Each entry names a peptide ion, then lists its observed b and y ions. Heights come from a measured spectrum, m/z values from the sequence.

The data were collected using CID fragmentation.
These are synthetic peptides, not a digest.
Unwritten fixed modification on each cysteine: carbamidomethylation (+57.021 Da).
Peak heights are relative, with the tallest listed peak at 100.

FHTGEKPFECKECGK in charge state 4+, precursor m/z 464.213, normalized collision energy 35
143.07	1	b2++
147.11	1	y1
182.59	1	y3++
193.59	1	b3++
204.13	2	y2
222.11	1	b4++
234.12	1	b6+++
247.11	1	y4++
261.12	1	y6+++
266.47	1	b7+++
285.13	57	b2
304.13	1	y7+++
311.15	1	y5++
315.49	1	b8+++
350.67	2	b6++
353.15	1	y8+++
358.51	1	b9+++
364.16	8	y3
385.50	54	y9+++
386.18	28	b3
391.17	68	y6++
399.20	3	b7++
411.85	3	b10+++
443.20	6	b4
454.55	1	b11+++
455.69	77	y7++
471.22	1	y11+++
472.73	1	b8++
490.22	13	y12+++
493.21	13	y4
497.56	2	b12+++
529.23	17	y8++
537.26	20	b9++
550.91	2	b13+++
569.59	31	y14+++
569.91	31	b14+++
572.25	13	b5
577.75	100	y9++
617.27	3	b10++
621.30	4	y5
641.80	6	y10++
681.32	1	b11++
700.34	6	b6
706.32	2	y11++
734.83	5	y12++
745.84	1	b12++
781.33	4	y6
785.36	1	y13++
797.39	1	b7
825.86	1	b13++
853.88	1	y14++
910.38	2	y7
944.46	1	b8
1057.44	1	y8
1073.51	1	b9
1154.50	1	y9
1233.54	1	b10

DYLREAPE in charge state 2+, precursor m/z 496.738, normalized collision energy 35
148.06	1	y1
245.11	63	y2
274.64	1	b4++
279.10	7	b2
301.15	1	y5++
316.15	2	y3
339.17	1	b5++
357.69	1	y6++
374.68	2	b6++
392.18	2	b3
423.21	15	b7++
439.22	1	y7++
445.19	2	y4
548.28	3	b4
601.29	7	y5
677.33	4	b5
714.38	17	y6
748.36	100	b6
845.42	1	b7
877.44	1	y7

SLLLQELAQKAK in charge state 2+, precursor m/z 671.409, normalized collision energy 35
201.12	11	b2
218.15	8	y2
314.21	43	b3
346.24	10	y3
394.24	1	y7++
427.29	13	b4
458.27	6	y8++
474.30	17	y4
514.81	49	y9++
545.34	39	y5
555.35	6	b5
562.84	5	b10++
571.35	100	y10++
598.36	2	b11++
627.89	6	y11++
658.42	36	y6
684.39	8	b6
787.47	59	y7
797.48	8	b7
868.51	10	b8
915.53	84	y8
996.57	11	b9
1028.61	53	y9
1124.67	7	b10
1141.69	13	y10
1195.70	29	b11

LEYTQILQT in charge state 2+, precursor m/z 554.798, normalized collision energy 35
243.13	15	b2
248.12	14	y2
361.21	54	y3
406.20	7	b3
474.29	32	y4
507.24	11	b4
602.35	10	y5
635.30	40	b5
703.40	7	y6
748.39	100	b6
861.47	36	b7
866.46	3	y7
989.53	29	b8
995.50	1	y8

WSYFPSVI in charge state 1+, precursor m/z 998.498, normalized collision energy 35
318.20	1	y3
415.26	83	y4
437.18	6	b3
562.32	23	y5
584.25	15	b4
681.30	7	b5
725.39	12	y6
768.34	5	b6
812.42	1	y7
867.40	100	b7

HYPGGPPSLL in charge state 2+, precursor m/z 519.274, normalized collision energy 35
245.19	12	y2
256.62	1	b5++
301.13	8	b2
305.14	2	b6++
332.22	1	y3
353.67	13	b7++
397.19	21	b8++
398.18	4	b3
429.27	9	y4
453.73	100	b9++
455.20	8	b4
512.23	22	b5
526.32	23	y5
583.34	6	y6
609.28	10	b6
640.37	2	y7
706.33	2	b7
737.42	7	y8
793.36	27	b8
906.45	37	b9

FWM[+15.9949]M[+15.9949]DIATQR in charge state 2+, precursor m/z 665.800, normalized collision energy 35
303.18	15	y2
334.15	10	b2
352.19	2	y6++
404.23	53	y3
475.26	100	y4
481.19	10	b3
499.23	26	y8++
588.35	40	y5
592.27	29	y9++
628.23	14	b4
703.37	50	y6
743.25	22	b5
850.41	28	y7
856.34	32	b6
927.37	23	b7
997.44	31	y8
1028.42	7	b8
1156.48	8	b9
1183.52	4	y9

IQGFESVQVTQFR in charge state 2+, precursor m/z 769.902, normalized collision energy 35
242.15	12	b2
299.17	7	b3
322.19	22	y2
439.25	1	y7++
446.24	9	b4
450.25	28	y3
547.29	4	y9++
551.29	96	y4
575.28	12	b5
620.82	1	y10++
649.33	3	y11++
650.36	47	y5
662.31	4	b6
713.36	25	y12++
761.38	27	b7
778.42	80	y6
877.49	30	y7
889.44	12	b8
964.52	67	y8
988.51	33	b9
1089.56	10	b10
1093.56	53	y9
1217.62	14	b11
1240.63	12	y10
1297.65	100	y11
1364.68	6	b12
1425.71	1	y12

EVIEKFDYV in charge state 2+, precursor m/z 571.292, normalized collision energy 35
229.12	25	b2
281.15	51	y2
300.17	1	b5++
336.17	1	y5++
342.20	8	b3
396.18	8	y3
400.69	1	y6++
431.22	1	b7++
457.24	86	y7++
471.24	9	b4
512.75	43	b8++
543.24	79	y4
599.34	4	b5
671.34	87	y5
746.41	5	b6
800.38	100	y6
861.44	15	b7
913.47	86	y7
1012.53	1	y8
1024.50	32	b8